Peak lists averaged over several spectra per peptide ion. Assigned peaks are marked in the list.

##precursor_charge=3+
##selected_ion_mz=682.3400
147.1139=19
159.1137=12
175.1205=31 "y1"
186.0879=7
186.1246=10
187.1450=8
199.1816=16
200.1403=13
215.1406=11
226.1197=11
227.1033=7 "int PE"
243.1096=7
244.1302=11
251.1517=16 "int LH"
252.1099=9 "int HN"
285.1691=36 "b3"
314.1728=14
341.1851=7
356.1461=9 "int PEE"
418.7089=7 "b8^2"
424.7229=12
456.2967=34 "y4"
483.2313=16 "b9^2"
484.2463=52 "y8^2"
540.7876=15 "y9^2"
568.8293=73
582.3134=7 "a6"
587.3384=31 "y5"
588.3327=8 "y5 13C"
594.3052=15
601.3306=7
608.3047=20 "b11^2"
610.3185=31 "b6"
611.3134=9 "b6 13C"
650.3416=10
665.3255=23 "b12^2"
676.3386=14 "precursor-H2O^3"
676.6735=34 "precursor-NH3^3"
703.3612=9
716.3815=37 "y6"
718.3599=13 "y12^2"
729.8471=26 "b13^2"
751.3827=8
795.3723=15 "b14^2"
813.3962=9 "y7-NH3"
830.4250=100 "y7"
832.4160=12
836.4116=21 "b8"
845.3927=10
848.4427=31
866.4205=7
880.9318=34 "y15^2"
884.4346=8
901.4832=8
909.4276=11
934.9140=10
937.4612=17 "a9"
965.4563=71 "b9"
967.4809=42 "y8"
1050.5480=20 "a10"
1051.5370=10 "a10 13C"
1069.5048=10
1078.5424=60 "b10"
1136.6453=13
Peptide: AGRPPMPEELHNEMPALR - almost certain, 99%
PTMs: none
Molecular formula: C87H141N27O26S2
Theoretical neutral mass: 2043.9982 Da
Intensity explained: 69%
Order taken from the database: A1-R3, P4-M6, P7-E8, P15-L17

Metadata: The sample under study is from Escherichia coli. Fragmented by HCD.